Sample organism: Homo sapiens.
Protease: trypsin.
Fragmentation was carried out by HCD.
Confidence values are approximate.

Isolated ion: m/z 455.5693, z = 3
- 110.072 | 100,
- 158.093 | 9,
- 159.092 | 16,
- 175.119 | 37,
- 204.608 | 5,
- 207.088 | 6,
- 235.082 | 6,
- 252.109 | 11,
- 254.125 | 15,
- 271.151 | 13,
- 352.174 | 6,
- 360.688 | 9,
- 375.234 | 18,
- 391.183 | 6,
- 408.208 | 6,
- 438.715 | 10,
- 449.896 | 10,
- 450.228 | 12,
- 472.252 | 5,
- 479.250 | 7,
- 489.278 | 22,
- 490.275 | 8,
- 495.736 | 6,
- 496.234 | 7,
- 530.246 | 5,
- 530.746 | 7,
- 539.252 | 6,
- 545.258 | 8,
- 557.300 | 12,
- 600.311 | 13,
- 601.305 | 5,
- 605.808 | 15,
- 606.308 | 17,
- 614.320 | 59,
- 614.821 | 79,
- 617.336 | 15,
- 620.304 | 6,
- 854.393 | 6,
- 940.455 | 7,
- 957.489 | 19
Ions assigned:
mz,ion
175.119,y1
375.234,y3
489.278,y4
617.336,y5
957.489,y8
479.250,y8++
557.300,y9++
614.320,y10++
252.109,b2
408.208,b3
204.608,b3++
438.715,b7++
495.736,b8++
539.252,b9++
158.093,y1-NH3
472.252,y4-NH3
600.311,y5-NH3
940.455,y8-NH3
605.808,y10-NH3++
235.082,b2-NH3
391.183,b3-NH3
545.258,b5-NH3
530.246,b9-H2O++
449.896,prec-NH3+++
271.151,int(NR)
110.072,imm. H
159.092,imm. W
450.228,prec-NH3+++ 13C
606.308,y10-NH3++ 13C
614.821,y10++ 13C
Assignment: HNRPGWQNSIR
Conf.: high
Mods: none
Chemical formula: C58H89N23O16
Monoisotopic mass: 1363.6858 Da
Explained intensity: 88%
Source protein: Forkhead box protein S1 (FOXS1, O43638)
Location: 57-67
Taxon: Homo sapiens